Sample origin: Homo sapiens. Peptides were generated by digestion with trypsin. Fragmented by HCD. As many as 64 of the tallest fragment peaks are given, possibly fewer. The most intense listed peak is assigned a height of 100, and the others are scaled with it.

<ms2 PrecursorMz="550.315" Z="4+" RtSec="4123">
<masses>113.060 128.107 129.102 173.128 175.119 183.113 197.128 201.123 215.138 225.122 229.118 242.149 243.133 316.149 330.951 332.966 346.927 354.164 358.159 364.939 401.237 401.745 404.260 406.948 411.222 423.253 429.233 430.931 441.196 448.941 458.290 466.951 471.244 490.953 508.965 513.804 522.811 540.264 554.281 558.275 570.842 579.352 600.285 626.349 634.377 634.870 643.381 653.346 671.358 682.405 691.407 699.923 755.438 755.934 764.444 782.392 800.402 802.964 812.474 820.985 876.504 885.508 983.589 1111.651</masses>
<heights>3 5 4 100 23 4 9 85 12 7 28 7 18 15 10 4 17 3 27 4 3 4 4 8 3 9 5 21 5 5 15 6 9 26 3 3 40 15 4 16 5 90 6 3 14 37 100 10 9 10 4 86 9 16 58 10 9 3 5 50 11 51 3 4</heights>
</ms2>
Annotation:
ion	m/z
y1 +R	175.119
y3 +TK	404.260
y6++ +LRE	401.745
y7++ +L	458.290
y8++ +E	522.811
y9++ +I	579.352
y10++ +Q	643.381
y11++ +L	699.923
y11+++	466.951
y12++ +E	764.444
y13++ +L	820.985
y14++ +E	885.508
b2 +TV	201.123
b3 +D	316.149
b4 +L	429.233
b5 +E	558.275
b6 +L	671.358
b7 +E	800.402
y8-H2O++	513.804
y9-NH3++	570.842
y10-H2O++	634.377
y10-NH3++	634.870
y11-NH3++	691.407
y12-H2O++	755.438
y12-NH3++	755.934
y13-NH3++	812.474
y14-H2O++	876.504
b2-H2O	183.113
b4-H2O	411.222
b5-H2O	540.264
b6-H2O	653.346
b7-H2O	782.392
a2	173.128
a4	401.237
int(LE-CO)	215.138
int(LE-H2O)	225.122
int(DL)	229.118
int(LQ)	242.149
int(LE)	243.133
int(DLE)	358.159
int(DLEL)	471.244
Ranking: {"TVDLELELQIELLRETKR": 0.99}
Mods: none
Share of listed intensity explained: 86%
Source protein: Arfaptin-2 (ARFIP2, P53365)
Position in protein: 121-138
Precursor neutral mass: 2197.231 Da